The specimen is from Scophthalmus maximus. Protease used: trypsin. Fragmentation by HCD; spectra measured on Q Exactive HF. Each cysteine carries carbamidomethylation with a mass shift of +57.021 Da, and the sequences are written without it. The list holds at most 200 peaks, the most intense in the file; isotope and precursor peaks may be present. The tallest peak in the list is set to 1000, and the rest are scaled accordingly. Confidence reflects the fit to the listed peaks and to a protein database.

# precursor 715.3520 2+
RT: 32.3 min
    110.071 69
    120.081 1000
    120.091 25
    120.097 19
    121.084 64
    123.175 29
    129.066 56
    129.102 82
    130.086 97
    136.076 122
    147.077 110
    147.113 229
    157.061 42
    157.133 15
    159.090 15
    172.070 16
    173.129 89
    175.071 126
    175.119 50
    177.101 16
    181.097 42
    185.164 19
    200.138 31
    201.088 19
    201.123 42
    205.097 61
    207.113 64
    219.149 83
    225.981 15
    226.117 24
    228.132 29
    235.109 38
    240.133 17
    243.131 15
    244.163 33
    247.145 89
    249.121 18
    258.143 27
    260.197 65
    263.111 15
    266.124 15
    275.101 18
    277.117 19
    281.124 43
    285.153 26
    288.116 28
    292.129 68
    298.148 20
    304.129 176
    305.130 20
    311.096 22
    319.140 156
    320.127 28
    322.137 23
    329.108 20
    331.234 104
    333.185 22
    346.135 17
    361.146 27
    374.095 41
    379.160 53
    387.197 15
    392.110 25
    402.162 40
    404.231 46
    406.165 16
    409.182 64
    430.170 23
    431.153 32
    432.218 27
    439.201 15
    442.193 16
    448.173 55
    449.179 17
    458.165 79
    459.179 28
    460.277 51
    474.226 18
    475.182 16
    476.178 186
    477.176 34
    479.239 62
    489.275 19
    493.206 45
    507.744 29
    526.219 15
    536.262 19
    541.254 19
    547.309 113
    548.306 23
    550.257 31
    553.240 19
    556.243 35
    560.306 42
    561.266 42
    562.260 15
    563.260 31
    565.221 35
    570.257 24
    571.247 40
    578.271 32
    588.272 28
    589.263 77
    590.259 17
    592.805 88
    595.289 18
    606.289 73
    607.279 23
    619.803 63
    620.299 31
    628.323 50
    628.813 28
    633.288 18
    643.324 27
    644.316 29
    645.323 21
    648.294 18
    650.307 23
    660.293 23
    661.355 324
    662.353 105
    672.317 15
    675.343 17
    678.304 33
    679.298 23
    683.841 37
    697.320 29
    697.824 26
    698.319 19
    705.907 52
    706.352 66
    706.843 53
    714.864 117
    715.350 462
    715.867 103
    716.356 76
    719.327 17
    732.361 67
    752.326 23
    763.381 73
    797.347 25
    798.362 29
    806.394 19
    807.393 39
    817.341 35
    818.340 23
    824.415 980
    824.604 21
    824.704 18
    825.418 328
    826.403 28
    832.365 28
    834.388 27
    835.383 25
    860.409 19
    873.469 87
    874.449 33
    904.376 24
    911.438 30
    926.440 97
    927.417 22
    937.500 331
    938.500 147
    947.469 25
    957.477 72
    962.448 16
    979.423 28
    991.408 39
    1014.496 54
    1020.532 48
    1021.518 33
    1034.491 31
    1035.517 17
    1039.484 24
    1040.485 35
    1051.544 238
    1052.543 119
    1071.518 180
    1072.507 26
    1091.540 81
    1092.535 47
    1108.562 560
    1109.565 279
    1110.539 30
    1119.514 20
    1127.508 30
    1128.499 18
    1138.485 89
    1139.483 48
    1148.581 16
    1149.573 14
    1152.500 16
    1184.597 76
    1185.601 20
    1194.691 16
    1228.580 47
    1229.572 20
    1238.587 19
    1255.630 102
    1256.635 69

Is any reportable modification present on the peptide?
Nope.

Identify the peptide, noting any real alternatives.
SSFGNLYNSEAIK
How sure: 0.99

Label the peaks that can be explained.
120.081: immonium F; 121.084: immonium F isotope; 129.102: y1-H2O; 130.086: y1-NH3; 136.076: immonium Y; 147.077: a2; 147.113: y1; 157.061: b2-H2O; 172.070: GN internal; 175.071: b2; 177.101: FG-CO internal; 201.088: EA internal; 205.097: FG internal; 207.113: SF-CO internal; 235.109: SF internal; 260.197: y2; 285.153: GNL internal; 292.129: SFG internal; 304.129: b3-H2O; 305.130: b3-H2O isotope; 319.140: FGN internal; 322.137: b3; 331.234: y3; 379.160: b4; 402.162: NSEA internal; 460.277: y4; 476.178: b5-NH3; 493.206: b5; 547.309: y5; 588.272: b6-H2O; 589.263: b6-NH3; 606.289: b6; 619.803: y11-NH3++; 628.323: y11++; 661.355: y6; 662.353: y6 isotope; 706.352: prec-H2O++; 706.843: prec-NH3++; 715.350: prec++; 752.326: b7-NH3; 807.393: y7-NH3; 824.415: y7; 825.418: y7 isotope; 937.500: y8; 938.500: y8 isotope; 1051.544: y9; 1052.543: y9 isotope; 1091.540: y10-NH3; 1092.535: y10-NH3 isotope; 1108.562: y10; 1109.565: y10 isotope; 1152.500: b11-H2O; 1255.630: y11; 1256.635: y11 isotope

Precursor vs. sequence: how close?
The theoretical m/z is 715.3515, which gives an error of +0.7 ppm.

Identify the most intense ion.
What appears at m/z 120.081 is immonium F, namely the immonium ion of phenylalanine.